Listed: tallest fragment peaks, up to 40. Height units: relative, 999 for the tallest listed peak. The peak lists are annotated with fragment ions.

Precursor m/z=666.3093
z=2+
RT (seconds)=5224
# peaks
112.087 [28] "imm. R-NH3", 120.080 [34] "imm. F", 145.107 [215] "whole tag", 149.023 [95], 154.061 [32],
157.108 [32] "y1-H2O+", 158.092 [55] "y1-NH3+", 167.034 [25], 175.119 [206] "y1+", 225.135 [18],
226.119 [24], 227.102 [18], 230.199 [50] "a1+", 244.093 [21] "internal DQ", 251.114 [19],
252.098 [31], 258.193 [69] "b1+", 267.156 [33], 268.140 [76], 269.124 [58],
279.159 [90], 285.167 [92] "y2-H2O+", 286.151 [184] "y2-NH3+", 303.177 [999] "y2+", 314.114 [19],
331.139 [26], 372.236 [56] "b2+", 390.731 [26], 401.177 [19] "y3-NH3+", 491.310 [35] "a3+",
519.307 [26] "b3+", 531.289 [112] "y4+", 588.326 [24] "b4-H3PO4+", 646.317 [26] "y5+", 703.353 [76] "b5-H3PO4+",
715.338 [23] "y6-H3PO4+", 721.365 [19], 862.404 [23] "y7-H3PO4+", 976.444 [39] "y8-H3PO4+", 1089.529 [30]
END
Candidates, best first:
1. (+144.10)-INFS(+79.97)DLDQR, 99%
Mods: an iTRAQ 4-plex tag on the N-terminus and phosphorylation on S4
Molecular formula: C51[13C]3H87N15[15N]O21P
Calculated mass: 1330.6040 Da
Precursor mass error: +0.0 ppm
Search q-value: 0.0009
Species: Homo sapiens

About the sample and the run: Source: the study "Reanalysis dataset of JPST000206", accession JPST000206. The sample material stems from Homo sapiens. Sample conditions: strain: HCT116; material: cells; extract: IMAC phosphopeptide enrichment; itraq mix: metastatic clone (116, 117) and non-metastatic parent clone (114, 115). Digestion enzyme: trypsin. The mass spectrometer was LTQ Orbitrap Velos.